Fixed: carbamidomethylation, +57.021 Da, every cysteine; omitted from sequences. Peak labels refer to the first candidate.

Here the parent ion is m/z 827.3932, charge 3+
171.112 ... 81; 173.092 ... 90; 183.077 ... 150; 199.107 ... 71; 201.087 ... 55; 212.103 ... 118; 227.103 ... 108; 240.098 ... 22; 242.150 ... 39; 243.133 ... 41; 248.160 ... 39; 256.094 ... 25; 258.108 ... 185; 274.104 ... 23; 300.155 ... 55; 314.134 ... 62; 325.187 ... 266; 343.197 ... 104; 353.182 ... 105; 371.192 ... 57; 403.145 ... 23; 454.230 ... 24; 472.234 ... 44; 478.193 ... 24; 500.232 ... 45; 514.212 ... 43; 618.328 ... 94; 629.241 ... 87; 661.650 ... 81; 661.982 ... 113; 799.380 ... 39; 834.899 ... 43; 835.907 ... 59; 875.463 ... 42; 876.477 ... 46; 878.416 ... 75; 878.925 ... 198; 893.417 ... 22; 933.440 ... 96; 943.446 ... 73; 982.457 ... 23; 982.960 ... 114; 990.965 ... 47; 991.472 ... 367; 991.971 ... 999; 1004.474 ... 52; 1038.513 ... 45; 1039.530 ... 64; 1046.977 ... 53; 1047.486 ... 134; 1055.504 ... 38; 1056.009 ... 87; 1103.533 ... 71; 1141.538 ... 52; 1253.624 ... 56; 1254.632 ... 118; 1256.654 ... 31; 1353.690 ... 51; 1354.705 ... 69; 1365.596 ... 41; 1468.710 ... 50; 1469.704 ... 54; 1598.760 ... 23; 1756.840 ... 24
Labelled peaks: 248.160 = y2+ | 618.328 = y5+ | 875.463 = y7+ | 1253.624 = y10+ | 990.965 = y17++ | 201.087 = b2+ | 258.108 = b3+ | 371.192 = b4+ | 500.232 = b5+ | 933.440 = y16-H2O++ | 982.457 = y17-NH3++ | 1046.977 = y18-NH3++ | 183.077 = b2-H2O+ | 240.098 = b3-H2O+ | 353.182 = b4-H2O+ | 173.092 = a2+ | 343.197 = a4+ | 242.150 = internal AGL | 300.155 = internal GLE | 314.134 = internal PES | 403.145 = internal SAED | 514.212 = internal PESAE | 629.241 = internal PESAED
Leading candidate: EAGLEPESAEDVSQYTRPSWTK (0.90)
Formula: C107H162N28O40 | Precursor mass error: +3.0 ppm | Explained intensity: 28% | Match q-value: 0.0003 | Source protein: 27-O-demethylrifamycin SV methyltransferase (RAM_03320, G0FUS0) | Taxon: Amycolatopsis mediterranei | Neutral mass: 2479.158 Da

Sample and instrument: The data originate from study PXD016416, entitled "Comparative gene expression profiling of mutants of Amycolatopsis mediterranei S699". This one is from Amycolatopsis mediterranei S699. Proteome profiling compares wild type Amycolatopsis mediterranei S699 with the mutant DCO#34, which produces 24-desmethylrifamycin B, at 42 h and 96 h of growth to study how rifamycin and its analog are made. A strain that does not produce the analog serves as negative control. Experimental condition: material: cells. The proteins were cleaved with trypsin. Spectra from Q Exactive.